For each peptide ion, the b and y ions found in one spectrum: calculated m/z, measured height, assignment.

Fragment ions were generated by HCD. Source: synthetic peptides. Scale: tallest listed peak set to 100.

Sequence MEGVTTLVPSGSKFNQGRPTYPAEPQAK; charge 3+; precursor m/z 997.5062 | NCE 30
147.113 3 y1
218.150 9 y2
261.090 24 b2
318.112 34 b3
346.208 3 y3
417.180 8 b4
443.261 68 y4
518.228 2 b5
572.304 4 y5
619.276 5 b6
732.360 6 b7
740.394 17 y7
903.457 3 y8
916.476 5 y16++
988.503 6 y18++
994.007 3 b19++
1072.534 16 b11
1080.545 100 y20++
1101.557 6 y10
1130.079 25 y21++
1186.621 6 y22++
1237.145 4 y23++
1257.659 3 y11
1274.629 3 b24++
1287.661 10 b13
1287.669 10 y24++
1314.680 4 y12
1703.850 2 y15

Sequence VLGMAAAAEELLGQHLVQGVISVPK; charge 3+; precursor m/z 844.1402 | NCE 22
244.166 21 y2
343.234 6 y3
414.253 2 y8++
430.266 6 y4
472.259 38 b5
543.296 40 b6
588.859 11 y11++
614.333 30 b7
652.888 7 y12++
681.399 70 y13++
685.370 17 b8
699.440 8 y7
737.941 15 y14++
746.385 9 b15++
794.483 12 y15++
802.927 6 b16++
814.413 8 b9
827.499 19 y8
852.461 14 b17++
859.004 21 y16++
916.490 5 b18++
923.525 46 y17++
926.567 6 y9
943.455 5 b10
945.001 4 b19++
959.044 75 y18++
994.562 95 y19++
1030.081 100 y20++
1051.077 3 b21++
1056.539 7 b11
1094.593 2 b22++
1169.623 15 b12
1226.645 2 b13
1354.703 2 b14

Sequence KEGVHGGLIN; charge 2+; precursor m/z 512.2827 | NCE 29
133.061 71 y1
246.145 28 y2
258.145 4 b2
276.150 1 b5++
315.166 1 b3
333.172 16 b7++
359.229 1 y3
389.714 100 b8++
414.235 8 b4
416.250 1 y4
446.256 71 b9++
473.272 3 y5
551.294 21 b5
608.315 4 b6
610.331 11 y6
665.337 10 b7
766.421 10 y8
778.421 89 b8
891.505 53 b9
895.463 10 y9

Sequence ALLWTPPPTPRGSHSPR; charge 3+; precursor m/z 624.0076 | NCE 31
175.119 2 y1
185.128 14 b2
272.172 3 y2
298.213 7 b3
484.292 2 b4
546.289 3 y10++
585.340 1 b5
594.815 13 y11++
643.342 100 y12++
693.865 57 y13++
786.905 39 y14++
843.447 15 y15++

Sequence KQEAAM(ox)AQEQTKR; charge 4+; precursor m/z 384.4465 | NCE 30
175.119 100 y1
257.161 9 b2
266.664 6 y4++
303.214 27 y2
331.185 12 y5++
338.160 6 b6++
360.182 17 y9+++
386.203 69 b3
395.214 26 y6++
404.262 39 y3
430.733 77 y7++
457.241 47 b4
504.251 30 y8++
528.278 92 b5
532.320 33 y4
661.363 70 y5
789.421 25 y6
860.458 16 y7

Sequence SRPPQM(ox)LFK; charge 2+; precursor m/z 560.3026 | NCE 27
147.113 100 y1
244.140 64 b2
294.181 31 y2
357.174 24 b6++
413.716 38 b7++
438.736 15 y7++
487.250 32 b8++
713.340 15 b6
826.424 36 b7
876.465 54 y7
973.492 32 b8

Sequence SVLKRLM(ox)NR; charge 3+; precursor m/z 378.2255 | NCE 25
175.119 7 y1
187.108 9 b2
353.195 3 y5++
417.242 20 y6++
473.784 100 y7++
479.779 2 b8++
523.319 3 y8++
549.281 2 y4

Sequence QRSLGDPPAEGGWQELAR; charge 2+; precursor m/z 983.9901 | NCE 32
175.119 2 y1
285.167 1 b2
359.240 1 y3
655.828 1 y12++
657.331 100 b6
916.464 3 y8
1310.649 66 y12